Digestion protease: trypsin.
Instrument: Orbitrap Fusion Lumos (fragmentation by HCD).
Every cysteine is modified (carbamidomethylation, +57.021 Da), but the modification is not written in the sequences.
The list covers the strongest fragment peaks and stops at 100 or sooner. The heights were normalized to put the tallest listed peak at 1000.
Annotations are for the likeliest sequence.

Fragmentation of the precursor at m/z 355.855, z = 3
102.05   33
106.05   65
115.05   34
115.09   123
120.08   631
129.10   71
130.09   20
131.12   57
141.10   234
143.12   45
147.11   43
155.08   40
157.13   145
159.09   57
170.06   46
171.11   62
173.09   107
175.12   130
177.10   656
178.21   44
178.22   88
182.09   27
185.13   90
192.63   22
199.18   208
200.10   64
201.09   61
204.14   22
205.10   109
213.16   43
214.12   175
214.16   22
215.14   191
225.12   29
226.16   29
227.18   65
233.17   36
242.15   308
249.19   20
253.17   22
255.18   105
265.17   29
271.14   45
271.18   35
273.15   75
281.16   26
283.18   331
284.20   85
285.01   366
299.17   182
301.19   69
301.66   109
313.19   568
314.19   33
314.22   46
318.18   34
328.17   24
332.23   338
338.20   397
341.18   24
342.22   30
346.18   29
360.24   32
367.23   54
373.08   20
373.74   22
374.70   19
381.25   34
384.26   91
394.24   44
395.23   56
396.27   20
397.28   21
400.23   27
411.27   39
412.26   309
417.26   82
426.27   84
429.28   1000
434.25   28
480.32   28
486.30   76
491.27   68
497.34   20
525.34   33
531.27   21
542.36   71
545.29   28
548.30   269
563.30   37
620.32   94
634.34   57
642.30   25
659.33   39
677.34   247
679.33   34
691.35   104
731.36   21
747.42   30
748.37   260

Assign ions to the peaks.
- 175.12: y1
- 417.26: y2
- 548.30: y3
- 677.34: y4
- 748.37: y5
- 205.10: b2
- 318.18: b3
- 400.23: y2-NH3
- 531.27: y3-NH3
- 659.33: y4-H2O
- 731.36: y5-NH3
- 177.10: a2
- 102.05: immonium E
- 120.08: immonium F

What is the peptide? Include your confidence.
GFLAEMK(gg)R
Estimated probability: 0.99